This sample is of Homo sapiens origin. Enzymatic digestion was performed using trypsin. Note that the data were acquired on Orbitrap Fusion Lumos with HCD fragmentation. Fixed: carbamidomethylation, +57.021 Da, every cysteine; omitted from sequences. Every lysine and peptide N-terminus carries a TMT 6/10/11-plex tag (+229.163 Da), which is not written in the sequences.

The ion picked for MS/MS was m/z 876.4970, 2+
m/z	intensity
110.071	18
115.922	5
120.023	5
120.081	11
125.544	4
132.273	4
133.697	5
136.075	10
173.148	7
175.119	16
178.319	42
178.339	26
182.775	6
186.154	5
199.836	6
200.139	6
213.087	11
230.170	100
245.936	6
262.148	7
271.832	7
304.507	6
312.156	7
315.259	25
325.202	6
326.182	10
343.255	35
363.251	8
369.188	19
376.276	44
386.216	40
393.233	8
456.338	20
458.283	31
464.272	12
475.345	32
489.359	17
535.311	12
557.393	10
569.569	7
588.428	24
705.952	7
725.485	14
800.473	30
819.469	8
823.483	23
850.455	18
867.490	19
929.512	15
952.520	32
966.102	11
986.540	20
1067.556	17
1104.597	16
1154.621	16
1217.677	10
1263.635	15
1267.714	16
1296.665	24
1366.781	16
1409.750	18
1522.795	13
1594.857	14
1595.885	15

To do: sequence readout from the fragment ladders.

Precursor: m/z 876.4970; charge: 2+; neutral mass: 1750.979 Da.

y series, reading in from the C-terminus, initial value water plus a proton (19.018):
y1 175.119: +156.101 = R
y? 386.216: +211.097 = a mass that would fit N + P
y? 823.483: +437.267 = residues not identified by this step
y? 952.520: +129.037 = E
y? 1067.556: +115.036 = D
y? 1296.665: +229.109 = a mass that would fit Q + T
y? 1409.750: +113.085 = L/I
From: last y ion; to: whole peptide (MH+); difference: 342.24 = L/I with the terminal +229.16

b series, N-terminal end first, starting from the mass of a proton (1.007):
b1 343.255: +342.248 = L/I with the terminal +229.16
b2 456.338: +113.083 = L/I
b3 557.393: +101.055 = T
b5 800.473: +243.080 = a mass that would fit D + Q, or E + N
b6 929.512: +129.039 = E
b7 986.540: +57.028 = G
b9 1154.621: +168.081 = a mass that would fit A + P
b10 1267.714: +113.093 = L/I
b11 1366.781: +99.067 = V

Between the cleavages of b 557.393 and y 1067.556, by the precursor mass: 128.04 = Q

From these steps alone: LLTQDEG[168.081 Da]LV[211.097 Da]R. L = Leu or Ile.

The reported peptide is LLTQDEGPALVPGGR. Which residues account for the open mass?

168.081: PA, 168.090 by calculation
211.097: PGG, 211.096 by calculation
Whole peptide: calculated 1750.978 Da, measured 1750.979.

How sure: 0.99
Marked peaks: 230.170 (tag ion), 386.216 (y4), 343.255 (b1), 952.520 (y10), 800.473 (b5), 315.259 (a1), 1296.665 (y13), 823.483 (y9), 456.338 (b2), 986.540 (b7), 369.188 (y4-NH3), 867.490 (p-H2O++), 1409.750 (y14), 1067.556 (y11), 1154.621 (b9), 1267.714 (b10), 175.119 (y1), 1366.781 (b11), 929.512 (b6), 557.393 (b3)